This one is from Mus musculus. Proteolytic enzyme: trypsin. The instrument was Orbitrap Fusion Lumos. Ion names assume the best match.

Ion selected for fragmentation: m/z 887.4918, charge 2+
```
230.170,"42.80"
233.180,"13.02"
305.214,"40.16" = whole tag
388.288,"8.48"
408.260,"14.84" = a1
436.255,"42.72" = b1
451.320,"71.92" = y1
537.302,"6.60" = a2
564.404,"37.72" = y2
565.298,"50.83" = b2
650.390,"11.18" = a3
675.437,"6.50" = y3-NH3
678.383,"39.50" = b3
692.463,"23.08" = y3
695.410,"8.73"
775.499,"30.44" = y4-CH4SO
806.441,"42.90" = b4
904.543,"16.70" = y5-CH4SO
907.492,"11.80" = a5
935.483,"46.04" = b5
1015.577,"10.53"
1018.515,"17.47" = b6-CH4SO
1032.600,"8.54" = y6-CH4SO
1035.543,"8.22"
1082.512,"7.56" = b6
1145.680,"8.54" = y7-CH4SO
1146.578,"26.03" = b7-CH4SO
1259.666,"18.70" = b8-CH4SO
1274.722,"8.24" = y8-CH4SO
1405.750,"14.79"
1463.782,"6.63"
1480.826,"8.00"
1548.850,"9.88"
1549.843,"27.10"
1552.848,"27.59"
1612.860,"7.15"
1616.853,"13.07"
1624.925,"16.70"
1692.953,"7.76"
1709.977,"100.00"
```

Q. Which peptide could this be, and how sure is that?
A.
1. (tmtpro)-MELQEM(ox)QLK(tmtpro): 0.99

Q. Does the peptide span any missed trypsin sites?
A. There are none.

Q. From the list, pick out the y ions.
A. y1, y2 and y3.